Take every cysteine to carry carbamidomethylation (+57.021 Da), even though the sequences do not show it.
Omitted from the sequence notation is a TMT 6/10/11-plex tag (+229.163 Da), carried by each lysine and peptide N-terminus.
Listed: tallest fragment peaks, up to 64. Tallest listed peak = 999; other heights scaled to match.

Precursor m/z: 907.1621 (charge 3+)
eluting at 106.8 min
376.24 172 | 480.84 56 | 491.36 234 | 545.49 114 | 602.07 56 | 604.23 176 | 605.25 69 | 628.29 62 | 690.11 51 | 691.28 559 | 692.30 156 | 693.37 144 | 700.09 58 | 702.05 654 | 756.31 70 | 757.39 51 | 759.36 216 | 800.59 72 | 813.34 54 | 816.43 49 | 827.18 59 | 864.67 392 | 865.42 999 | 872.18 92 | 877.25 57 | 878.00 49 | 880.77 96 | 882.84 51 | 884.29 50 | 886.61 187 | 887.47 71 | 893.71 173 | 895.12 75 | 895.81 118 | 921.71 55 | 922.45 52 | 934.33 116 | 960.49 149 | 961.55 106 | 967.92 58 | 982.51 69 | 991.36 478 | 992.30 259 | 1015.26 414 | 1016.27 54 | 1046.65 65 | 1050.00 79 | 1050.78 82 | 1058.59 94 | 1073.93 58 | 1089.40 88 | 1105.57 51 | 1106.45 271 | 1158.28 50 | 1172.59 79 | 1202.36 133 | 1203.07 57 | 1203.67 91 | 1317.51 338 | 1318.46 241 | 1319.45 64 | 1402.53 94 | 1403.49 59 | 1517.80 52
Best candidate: TALLQGFELDPSNLGGWSLDK
Confidence in the match: firm, 99%
Elemental formula: C118[13C]8H197N27[15N]2O37
Explained intensity: 73%
Bond coverage: 14 of 20
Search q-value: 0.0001
What each peak is:
376.24 172 = y1 | 480.84 56 = ? | 491.36 234 = y2 | 545.49 114 = ? | 602.07 56 = ? | 604.23 176 = y3 | 605.25 69 = y3 isotope | 628.29 62 = b4 | 690.11 51 = ? | 691.28 559 = y4 | 692.30 156 = y4 isotope | 693.37 144 = ? | 700.09 58 = ? | 702.05 654 = y11^2 | 756.31 70 = b5 | 757.39 51 = ? | 759.36 216 = y12^2 | 800.59 72 = ? | 813.34 54 = b6 | 816.43 49 = ? | 827.18 59 = ? | 864.67 392 = ? | 865.42 999 = b14^2 | 872.18 92 = ? | 877.25 57 = y5 | 878.00 49 = ? | 880.77 96 = y14^2 | 882.84 51 = ? | 884.29 50 = b15-18^2 | 886.61 187 = ? | 887.47 71 = ? | 893.71 173 = b15^2 | 895.12 75 = ? | 895.81 118 = ? | 921.71 55 = ? | 922.45 52 = ? | 934.33 116 = y6 | 960.49 149 = b7 | 961.55 106 = b7 isotope | 967.92 58 = ? | 982.51 69 = y16^2 | 991.36 478 = y7 | 992.30 259 = y7 isotope | 1015.26 414 = b17^2 | 1016.27 54 = ? | 1046.65 65 = y17^2 | 1050.00 79 = ? | 1050.78 82 = ? | 1058.59 94 = b18^2 | 1073.93 58 = ? | 1089.40 88 = b8 | 1105.57 51 = ? | 1106.45 271 = b19-18^2 or b19-17^2 | 1158.28 50 = ? | 1172.59 79 = b20^2 | 1202.36 133 = b9 | 1203.07 57 = ? | 1203.67 91 = ? | 1317.51 338 = b10 | 1318.46 241 = b10 isotope | 1319.45 64 = ? | 1402.53 94 = y11 | 1403.49 59 = y11 isotope | 1517.80 52 = y12

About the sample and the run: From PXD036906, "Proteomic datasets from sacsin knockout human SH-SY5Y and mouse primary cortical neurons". The origin of the sample is Mus musculus. Protease used: trypsin. Fragmentation was done with CID. The fragment scans are low resolution (about ±0.5 m/z).